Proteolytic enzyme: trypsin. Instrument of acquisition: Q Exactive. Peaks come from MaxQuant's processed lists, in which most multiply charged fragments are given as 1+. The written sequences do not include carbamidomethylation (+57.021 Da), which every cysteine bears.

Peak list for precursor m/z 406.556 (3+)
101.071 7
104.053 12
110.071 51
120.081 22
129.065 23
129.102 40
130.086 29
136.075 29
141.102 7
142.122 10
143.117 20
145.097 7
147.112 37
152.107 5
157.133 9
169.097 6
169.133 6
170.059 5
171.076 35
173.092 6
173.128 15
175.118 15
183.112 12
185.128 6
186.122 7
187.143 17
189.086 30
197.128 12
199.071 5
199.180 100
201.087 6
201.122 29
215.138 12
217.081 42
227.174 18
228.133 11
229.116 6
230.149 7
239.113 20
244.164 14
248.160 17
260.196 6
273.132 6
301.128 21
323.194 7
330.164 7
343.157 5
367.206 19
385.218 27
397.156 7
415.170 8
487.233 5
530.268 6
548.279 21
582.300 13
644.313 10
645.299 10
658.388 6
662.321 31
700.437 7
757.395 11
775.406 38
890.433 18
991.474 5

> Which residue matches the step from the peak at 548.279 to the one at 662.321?
Gap 114.042: asparagine (N), residue mass 114.043.

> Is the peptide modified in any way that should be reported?
No reportable modification.

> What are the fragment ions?
147.11 y1 +K; 248.16 y2 +T; 385.22 y3 +H; 548.28 y4 +Y; 662.32 y5 +N; 775.41 y6 +L; 890.43 y7 +D; 991.47 y8 +T; 227.17 b2 +LL; 129.10 y1-H2O; 130.09 y1-NH3; 230.15 y2-H2O; 367.21 y3-H2O; 530.27 y4-H2O; 644.31 y5-H2O; 645.30 y5-NH3; 757.40 y6-H2O; 199.18 a2; 187.14 internal LT-CO; 189.09 internal TD-CO; 197.13 internal LT-H2O; 199.07 internal TD-H2O; 201.12 internal DL-CO; 215.14 internal LT; 217.08 internal TD; 228.13 internal LN; 229.12 internal DL; 239.11 internal HT; 273.13 internal YH-CO; 301.13 internal YH; 330.16 internal LTD; 343.16 internal DLN; 415.17 internal NYH; 110.07 immonium H; 136.08 immonium Y

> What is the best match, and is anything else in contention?
  LLTDLNYHTK [99%]

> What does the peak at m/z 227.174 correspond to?
Ion: b2. m/z: 227.174. Corresponds to the first 2 residues (LL), charge 1+.

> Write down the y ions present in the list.
y1, y2, y3, y4, y5, y6, y7 and y8.

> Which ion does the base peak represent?
The annotation at m/z 199.180 is a2, which stands for the first 2 residues (LL), charge 1+, minus CO.